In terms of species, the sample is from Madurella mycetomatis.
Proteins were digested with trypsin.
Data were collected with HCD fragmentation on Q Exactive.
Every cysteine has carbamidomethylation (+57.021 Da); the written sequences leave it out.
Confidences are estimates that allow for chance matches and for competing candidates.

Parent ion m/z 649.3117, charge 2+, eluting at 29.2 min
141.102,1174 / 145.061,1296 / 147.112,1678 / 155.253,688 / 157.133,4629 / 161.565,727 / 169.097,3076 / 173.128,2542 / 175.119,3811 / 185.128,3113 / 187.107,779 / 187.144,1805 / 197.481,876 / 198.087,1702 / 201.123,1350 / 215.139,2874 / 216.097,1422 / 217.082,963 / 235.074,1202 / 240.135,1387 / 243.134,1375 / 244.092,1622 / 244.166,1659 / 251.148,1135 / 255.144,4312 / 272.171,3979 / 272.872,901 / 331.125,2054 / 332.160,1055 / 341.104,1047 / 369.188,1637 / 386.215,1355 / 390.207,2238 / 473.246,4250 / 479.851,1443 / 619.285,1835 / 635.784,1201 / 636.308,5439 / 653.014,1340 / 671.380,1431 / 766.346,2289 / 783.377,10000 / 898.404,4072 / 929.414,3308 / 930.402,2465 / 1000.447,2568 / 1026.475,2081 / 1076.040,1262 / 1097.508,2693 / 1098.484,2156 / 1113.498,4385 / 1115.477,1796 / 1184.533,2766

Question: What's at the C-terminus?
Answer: That is arginine (R).

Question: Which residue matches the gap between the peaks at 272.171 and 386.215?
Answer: Delta = 114.044; match: asparagine (N) (residue mass 114.043).

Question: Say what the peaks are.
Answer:
| m/z | ion |
|---|---|
| 175.12 | y_1 |
| 272.17 | y_2 |
| 386.22 | y_3 |
| 473.25 | y_4 |
| 636.31 | y_5 |
| 783.38 | y_6 |
| 898.40 | y_7 |
| 1113.50 | y_10 |
| 1184.53 | y_11 |
| 185.13 | b_2 |
| 255.14 | y_2-NH3 |
| 369.19 | y_3-NH3 |
| 619.29 | y_5-NH3 |
| 766.35 | y_6-NH3 |
| 157.13 | a_2 |
| 244.17 | a_3 |
| 145.06 | int SG |
| 198.09 | int ASG-H2O |
| 216.10 | int ASG |
| 244.09 | int GAD |
| 331.13 | int SGAD |

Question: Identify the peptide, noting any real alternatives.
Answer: LASGADFYSNPR
Conf.: 0.99